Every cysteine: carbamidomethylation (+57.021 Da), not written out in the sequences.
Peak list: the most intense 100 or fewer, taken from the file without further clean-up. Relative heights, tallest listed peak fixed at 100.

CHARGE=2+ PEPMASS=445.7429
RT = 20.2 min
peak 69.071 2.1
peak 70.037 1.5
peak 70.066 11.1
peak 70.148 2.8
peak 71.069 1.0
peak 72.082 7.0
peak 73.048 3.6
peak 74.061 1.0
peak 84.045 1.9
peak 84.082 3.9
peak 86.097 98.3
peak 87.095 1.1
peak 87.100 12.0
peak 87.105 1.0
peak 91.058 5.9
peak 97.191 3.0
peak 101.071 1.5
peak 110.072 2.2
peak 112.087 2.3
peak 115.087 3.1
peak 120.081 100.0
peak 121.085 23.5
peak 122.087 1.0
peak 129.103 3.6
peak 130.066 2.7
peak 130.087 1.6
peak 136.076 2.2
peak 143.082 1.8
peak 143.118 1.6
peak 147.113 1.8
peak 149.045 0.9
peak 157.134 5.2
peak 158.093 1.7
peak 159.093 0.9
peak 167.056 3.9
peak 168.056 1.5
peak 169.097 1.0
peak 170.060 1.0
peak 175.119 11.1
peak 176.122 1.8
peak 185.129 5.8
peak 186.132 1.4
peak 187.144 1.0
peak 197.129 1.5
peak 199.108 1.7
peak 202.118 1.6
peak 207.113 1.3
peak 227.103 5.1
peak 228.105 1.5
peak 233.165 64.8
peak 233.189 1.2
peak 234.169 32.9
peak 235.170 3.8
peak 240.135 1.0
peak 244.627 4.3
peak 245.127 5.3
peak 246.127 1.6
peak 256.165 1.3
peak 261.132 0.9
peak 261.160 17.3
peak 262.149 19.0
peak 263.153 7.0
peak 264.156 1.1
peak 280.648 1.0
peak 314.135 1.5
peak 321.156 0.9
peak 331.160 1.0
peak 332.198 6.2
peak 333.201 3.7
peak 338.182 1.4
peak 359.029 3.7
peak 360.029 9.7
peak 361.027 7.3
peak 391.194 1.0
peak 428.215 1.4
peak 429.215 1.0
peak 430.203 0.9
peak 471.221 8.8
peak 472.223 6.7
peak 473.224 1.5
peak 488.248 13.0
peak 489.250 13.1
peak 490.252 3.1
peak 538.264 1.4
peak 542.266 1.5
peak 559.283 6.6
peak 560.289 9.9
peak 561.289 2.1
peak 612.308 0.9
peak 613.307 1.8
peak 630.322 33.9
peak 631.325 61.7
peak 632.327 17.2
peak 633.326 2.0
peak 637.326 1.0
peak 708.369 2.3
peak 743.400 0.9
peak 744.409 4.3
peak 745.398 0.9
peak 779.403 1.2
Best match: FIAAPESR (prob. 0.98)
Elemental formula: C40H63N11O12
Precursor error: +6.1 ppm
Cleavages seen: 7 of 7
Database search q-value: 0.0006
Observed mass: 889.471 Da
Order not shown by the fragments: none
Fragment ions:
  70.066 Imm-P
  71.069 Imm-P iso1
  84.045 Imm-E-H2O
  86.097 Imm-L/I
  87.100 Imm-L/I iso1
  112.087 Imm-R-NH3
  115.087 int(AA-CO)
  120.081 Imm-F
  121.085 Imm-F iso1
  122.087 Imm-F iso2
  143.082 int(AA)
  157.134 int(IA-CO)
  158.093 y1-NH3+
  169.097 int(AP)
  175.119 y1+
  176.122 y1+ iso1
  185.129 int(IA)
  186.132 int(IA) iso1
  199.108 int(PE-CO)
  227.103 int(PE)
  228.105 int(PE) iso1
  233.165 a2+
  240.135 int(AAP)
  244.627 y4++
  245.127 y2-NH3+
  256.165 int(IAA)
  261.160 b2+
  262.149 y2+
  263.153 y2+ iso1
  264.156 y2+ iso2
  314.135 int(PES)
  332.198 b3+
  391.194 y3+
  471.221 y4-NH3+
  488.248 y4+
  559.283 y5+
  612.308 y6-H2O+
  630.322 y6+
  743.400 y7+

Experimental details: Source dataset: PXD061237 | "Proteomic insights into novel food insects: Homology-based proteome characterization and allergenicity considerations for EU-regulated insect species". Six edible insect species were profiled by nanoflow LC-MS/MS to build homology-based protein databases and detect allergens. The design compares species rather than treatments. Conditions of this sample: material: dried whole insect powder. The sample was digested using trypsin. MS/MS acquired on Q Exactive HF.